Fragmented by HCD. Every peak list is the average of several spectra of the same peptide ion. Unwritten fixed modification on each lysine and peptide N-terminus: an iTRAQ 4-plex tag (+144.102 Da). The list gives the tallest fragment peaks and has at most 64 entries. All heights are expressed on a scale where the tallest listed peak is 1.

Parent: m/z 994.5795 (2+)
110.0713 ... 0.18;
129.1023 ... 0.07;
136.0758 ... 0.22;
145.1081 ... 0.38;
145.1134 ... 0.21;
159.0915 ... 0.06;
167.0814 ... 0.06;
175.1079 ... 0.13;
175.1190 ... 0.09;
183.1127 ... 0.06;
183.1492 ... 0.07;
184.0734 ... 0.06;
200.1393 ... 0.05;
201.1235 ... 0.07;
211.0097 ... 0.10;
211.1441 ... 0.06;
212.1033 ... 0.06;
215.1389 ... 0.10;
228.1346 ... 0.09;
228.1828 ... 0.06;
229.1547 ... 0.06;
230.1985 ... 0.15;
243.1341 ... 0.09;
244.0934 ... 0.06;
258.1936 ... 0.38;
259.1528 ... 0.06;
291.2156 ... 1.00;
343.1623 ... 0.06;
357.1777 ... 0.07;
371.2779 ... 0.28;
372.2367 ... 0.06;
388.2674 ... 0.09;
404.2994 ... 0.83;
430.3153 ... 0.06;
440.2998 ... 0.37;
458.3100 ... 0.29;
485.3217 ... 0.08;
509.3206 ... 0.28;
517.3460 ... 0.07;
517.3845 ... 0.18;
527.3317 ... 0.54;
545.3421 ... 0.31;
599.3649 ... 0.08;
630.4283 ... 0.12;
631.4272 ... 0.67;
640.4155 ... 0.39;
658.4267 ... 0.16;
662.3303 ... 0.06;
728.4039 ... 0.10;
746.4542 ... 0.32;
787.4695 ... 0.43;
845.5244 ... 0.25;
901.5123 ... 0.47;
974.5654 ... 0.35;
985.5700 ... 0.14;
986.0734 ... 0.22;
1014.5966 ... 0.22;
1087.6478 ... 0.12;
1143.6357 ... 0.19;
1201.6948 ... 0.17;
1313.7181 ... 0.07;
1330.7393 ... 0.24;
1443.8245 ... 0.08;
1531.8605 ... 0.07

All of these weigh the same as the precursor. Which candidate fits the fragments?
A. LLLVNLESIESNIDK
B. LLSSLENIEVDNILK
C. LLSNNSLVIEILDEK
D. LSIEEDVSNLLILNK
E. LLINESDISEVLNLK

Candidate B. Looking at matched b and y ions, we get 3 for A, 20 for B, 5 for C, 4 for D and 5 for E.

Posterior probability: 99%
Peak assignments:
tag ion: 145.1081
int. LS-H2O: 183.1127
int. NI-CO: 200.1393
int. LS: 201.1235
int. LE-CO: 215.1389
int. NI: 228.1346
a1: 230.1985
int. LE: 243.1341
int. EN: 244.0934
b1: 258.1936
y1: 291.2156
int. DNI: 343.1623
int. LEN: 357.1777
b2: 371.2779
y2: 404.2994
a3: 430.3153
b3-H2O: 440.2998
b3: 458.3100
a4: 517.3460
y3: 517.3845
b4-H2O: 527.3317
b4: 545.3421
a5: 630.4283
y4: 631.4272
b5-H2O: 640.4155
b5: 658.4267
y5: 746.4542
b6: 787.4695
y6: 845.5244
b7: 901.5123
y7: 974.5654
precursor-H2O++: 985.5700
precursor-NH3++: 986.0734
b8: 1014.5966
y8: 1087.6478
b9: 1143.6357
y9: 1201.6948
y10-NH3: 1313.7181
y10: 1330.7393
y11: 1443.8245